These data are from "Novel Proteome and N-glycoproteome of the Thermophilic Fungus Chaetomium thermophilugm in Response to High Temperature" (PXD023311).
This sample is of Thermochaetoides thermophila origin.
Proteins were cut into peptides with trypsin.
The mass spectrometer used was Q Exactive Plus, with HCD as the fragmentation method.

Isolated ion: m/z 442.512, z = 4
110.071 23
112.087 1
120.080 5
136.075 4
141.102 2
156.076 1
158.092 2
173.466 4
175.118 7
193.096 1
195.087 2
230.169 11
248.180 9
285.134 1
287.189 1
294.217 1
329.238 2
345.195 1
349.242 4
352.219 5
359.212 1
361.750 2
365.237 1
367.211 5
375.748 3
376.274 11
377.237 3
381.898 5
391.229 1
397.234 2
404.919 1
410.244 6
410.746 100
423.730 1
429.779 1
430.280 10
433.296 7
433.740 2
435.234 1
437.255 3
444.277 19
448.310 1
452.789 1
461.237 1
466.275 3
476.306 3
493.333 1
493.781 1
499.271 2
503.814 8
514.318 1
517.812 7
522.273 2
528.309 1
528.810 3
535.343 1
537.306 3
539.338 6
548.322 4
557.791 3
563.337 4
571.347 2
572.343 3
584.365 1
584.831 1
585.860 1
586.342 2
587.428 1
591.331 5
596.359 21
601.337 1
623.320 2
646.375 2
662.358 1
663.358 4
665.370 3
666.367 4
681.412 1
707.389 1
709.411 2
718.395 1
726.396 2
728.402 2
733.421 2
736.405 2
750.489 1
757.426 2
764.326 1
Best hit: (+229.16)-K(+229.16)YHFHGYK(+229.16)
Probability: 99%
Close rivals: none close
Modifications: a TMT 6/10/11-plex tag on the N-terminus, a TMT 6/10/11-plex tag on K1 and a TMT 6/10/11-plex tag on K8
Elemental formula: C77[13C]12H130N17[15N]3O17
Monoisotopic mass: 1766.0236 Da
Intensity explained: 31%
Backbone bonds with an ion: 7 of 7
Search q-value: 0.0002
Species: Chaetomium thermophilum
Precursor neutral mass: 1766.019 Da
Residues the ladder does not order: none
Annotated peaks:
110.071: imm H
120.080: imm F
136.075: imm Y
230.169: whole tag
294.217: b1++
367.211: y4++
375.748: b2++
376.274: y1
391.229: b5+++
444.277: b3++
517.812: b4++
539.338: y2
586.342: b5++
587.428: b1
596.359: y3
733.421: y4
750.489: b2